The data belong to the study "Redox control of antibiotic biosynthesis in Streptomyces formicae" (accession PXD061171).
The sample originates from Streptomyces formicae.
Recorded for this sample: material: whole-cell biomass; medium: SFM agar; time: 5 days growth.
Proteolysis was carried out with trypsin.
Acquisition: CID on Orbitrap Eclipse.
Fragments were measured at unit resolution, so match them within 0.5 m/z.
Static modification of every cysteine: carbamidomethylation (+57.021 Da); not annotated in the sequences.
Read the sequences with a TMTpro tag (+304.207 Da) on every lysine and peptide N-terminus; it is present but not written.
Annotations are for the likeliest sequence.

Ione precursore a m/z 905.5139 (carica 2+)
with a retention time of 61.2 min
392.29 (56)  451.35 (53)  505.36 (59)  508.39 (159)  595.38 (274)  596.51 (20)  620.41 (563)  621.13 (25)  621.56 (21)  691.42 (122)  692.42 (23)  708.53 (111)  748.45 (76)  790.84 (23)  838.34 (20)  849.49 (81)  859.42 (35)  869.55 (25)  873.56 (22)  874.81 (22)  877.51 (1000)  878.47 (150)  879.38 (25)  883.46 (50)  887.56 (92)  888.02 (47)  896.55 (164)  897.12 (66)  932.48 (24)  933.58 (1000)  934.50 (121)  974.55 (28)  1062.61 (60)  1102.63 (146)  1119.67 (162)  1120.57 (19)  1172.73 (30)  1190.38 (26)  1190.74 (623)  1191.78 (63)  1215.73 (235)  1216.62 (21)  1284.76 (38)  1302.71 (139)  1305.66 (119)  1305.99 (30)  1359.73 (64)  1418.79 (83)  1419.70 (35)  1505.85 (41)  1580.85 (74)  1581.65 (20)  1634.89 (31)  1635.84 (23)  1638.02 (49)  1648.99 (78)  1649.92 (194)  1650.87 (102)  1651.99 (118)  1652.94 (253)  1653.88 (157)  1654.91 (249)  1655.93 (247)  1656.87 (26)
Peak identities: y(1) at 451.35, y(2) at 508.39, y(3) at 595.38, y(4) at 708.53, y(6) at 933.58, y(7) at 1062.61, y(8) at 1119.67, y(9) at 1190.74, y(10) at 1305.66, y(11) at 1418.79, b(1) at 392.29, b(2) at 505.36, b(3) at 620.41, b(4) at 691.42, b(5) at 748.45, b(6) at 877.51, b(7) at 974.55, b(8) at 1102.63, b(9) at 1215.73, b(10) at 1302.71, b(11) at 1359.73, y(9)-H2O at 1172.73, b(6)-H2O at 859.42, b(10)-H2O at 1284.76, a(6) at 849.49, precursor-H2O++ at 896.55, y(3) isotope at 596.51, b(4) isotope at 692.42, b(6) isotope at 878.47, y(6) isotope at 934.50, y(8) isotope at 1120.57, y(9) isotope at 1191.78, b(9) isotope at 1216.62, y(11) isotope at 1419.70
Proposed sequence: SLDAGEPQLSGK [99%]
PTMs: only the fixed ones
Calculated monoisotopic mass: 1809.0129 Da
Precursor error: +0.2 ppm
Matched intensity: 73%
Protein: Nucleotide-binding protein KY5_4764c (KY5_4764c, A0A291QDT6)
Taxon: Streptomyces formicae
Observed mass: 1809.013 Da
Residues the ladder does not order: none